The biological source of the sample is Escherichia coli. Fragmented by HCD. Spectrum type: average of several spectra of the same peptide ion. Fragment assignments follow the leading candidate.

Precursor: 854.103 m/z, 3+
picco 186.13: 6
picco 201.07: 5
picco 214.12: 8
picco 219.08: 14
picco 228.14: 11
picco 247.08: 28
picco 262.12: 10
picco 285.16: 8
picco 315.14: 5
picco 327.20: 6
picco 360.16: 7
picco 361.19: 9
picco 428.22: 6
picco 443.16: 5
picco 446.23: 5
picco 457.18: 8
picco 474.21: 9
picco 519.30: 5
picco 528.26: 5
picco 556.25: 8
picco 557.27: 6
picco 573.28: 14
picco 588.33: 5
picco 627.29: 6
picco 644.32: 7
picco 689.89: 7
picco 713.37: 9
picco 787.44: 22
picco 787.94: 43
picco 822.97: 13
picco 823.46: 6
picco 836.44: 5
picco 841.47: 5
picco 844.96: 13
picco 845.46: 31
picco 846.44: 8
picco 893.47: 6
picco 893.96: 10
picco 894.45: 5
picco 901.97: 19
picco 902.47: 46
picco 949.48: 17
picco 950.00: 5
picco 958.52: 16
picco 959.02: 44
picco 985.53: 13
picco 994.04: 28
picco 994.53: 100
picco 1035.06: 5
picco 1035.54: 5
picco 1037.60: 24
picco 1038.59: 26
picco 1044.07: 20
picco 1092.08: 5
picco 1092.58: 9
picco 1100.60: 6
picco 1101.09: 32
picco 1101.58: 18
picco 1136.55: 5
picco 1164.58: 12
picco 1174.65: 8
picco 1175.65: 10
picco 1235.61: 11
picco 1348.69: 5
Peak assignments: [(186.13, "internal KG"), (214.12, "internal NV"), (219.08, "a2"), (228.14, "internal IN"), (247.08, "b2"), (285.16, "internal NVA"), (327.20, "internal INV"), (360.16, "b3"), (457.18, "b4-NH3"), (474.21, "b4"), (519.30, "y10++"), (556.25, "b5-NH3"), (557.27, "y5"), (573.28, "b5"), (627.29, "b6-NH3"), (644.32, "b6"), (713.37, "y7"), (787.44, "y15++"), (823.46, "y8-H2O"), (836.44, "y16-NH3++"), (841.47, "y8"), (844.96, "y16++"), (893.47, "y17-H2O++"), (893.96, "y17-NH3++"), (894.45, "y17-NH3++ isotope"), (902.47, "y17++"), (950.00, "y18-H2O++"), (959.02, "y18++"), (985.53, "y19-H2O++"), (994.04, "b19-NH3++"), (994.53, "y19++"), (1035.06, "y20-H2O++"), (1035.54, "y20-NH3++"), (1037.60, "y10"), (1038.59, "y10 isotope"), (1044.07, "y20++"), (1092.08, "y21-H2O++"), (1092.58, "y21-NH3++"), (1101.09, "y21++"), (1101.58, "y21++ isotope"), (1174.65, "y11"), (1175.65, "y11 isotope")]
Sequences that fit: {"N(+0.98)MINVALN(+0.98)N(+0.98)GTLQHPVKGVHTGSR": "99%"}
Modifications: deamidation on N1, deamidation on N8 and deamidation on N9; Explained intensity: 72%; Source protein: Small ribosomal subunit protein uS5 (rpsE, P0A7W1); Species: Escherichia coli